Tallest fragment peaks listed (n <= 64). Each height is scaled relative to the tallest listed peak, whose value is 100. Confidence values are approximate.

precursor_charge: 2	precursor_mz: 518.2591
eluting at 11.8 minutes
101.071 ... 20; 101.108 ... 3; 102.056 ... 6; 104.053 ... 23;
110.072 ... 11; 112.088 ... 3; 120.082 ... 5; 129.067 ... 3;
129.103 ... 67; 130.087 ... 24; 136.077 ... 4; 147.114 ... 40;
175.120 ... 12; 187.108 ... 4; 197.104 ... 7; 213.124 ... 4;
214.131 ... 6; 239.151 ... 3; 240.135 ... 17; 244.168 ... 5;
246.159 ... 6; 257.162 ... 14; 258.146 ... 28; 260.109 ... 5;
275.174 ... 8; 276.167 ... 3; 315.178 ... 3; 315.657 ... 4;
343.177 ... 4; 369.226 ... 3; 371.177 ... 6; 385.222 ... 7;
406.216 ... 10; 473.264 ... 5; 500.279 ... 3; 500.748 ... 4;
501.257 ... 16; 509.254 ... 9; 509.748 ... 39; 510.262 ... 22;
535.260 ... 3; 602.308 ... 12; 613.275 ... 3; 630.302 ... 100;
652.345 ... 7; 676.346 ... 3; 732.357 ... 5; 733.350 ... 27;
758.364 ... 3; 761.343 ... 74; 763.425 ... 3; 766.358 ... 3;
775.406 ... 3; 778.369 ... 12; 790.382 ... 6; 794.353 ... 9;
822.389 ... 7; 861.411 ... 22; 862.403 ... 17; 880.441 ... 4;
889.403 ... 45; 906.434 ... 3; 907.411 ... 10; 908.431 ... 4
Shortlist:
1) GRTWEMQK (99%)
Modifications: none
Formula: C44H70N14O13S
Calculated mass: 1034.4967 Da
Mass error: +6.7 ppm
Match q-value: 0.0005
Precursor neutral mass: 1034.504 Da
Order not fixed by the main ion series: G1-R2
Peak assignments: y1 at 147.11 | y2 at 275.17 | y3 at 406.22 | y4 at 535.26 | y6 at 822.39 | b2 at 214.13 | b3 at 315.18 | b4 at 501.26 | b5 at 630.30 | b5++ at 315.66 | b6 at 761.34 | b7 at 889.40 | y1-H2O at 129.10 | y1-NH3 at 130.09 | y2-H2O at 257.16 | y2-NH3 at 258.15 | b2-NH3 at 197.10 | b5-NH3 at 613.28 | a4 at 473.26 | a5 at 602.31 | a6 at 733.35 | a7 at 861.41 | parent-H2O++ at 509.25 | parent-NH3++ at 509.75 | int. MQ at 260.11 | imm. Q at 101.07 | imm. K at 101.11 | imm. E at 102.06 | imm. M at 104.05 | imm. R-NH3 at 112.09

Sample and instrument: Species of origin: Desulfofundulus sp. TPOSR. Cell pellets sonicated in Tris-HCl, reduced (DTT), denatured (urea), alkylated (acrylamide), protein aggregation capture on magnetic beads, trypsin digestion, C8 cleanup; nanoLC C18 50 min gradient, Orbitrap Exploris 480 MS/MS, label-free quantification. Conditions of this sample: strain: TPOSR (DSM 110707); genome: GCF_011393055.1; material: cells; treatment: methanol (20 mM) as electron donor; time: mid-exponential phase. The digestion used trypsin. Spectra were acquired by HCD fragmentation; the instrument was Orbitrap Exploris 480.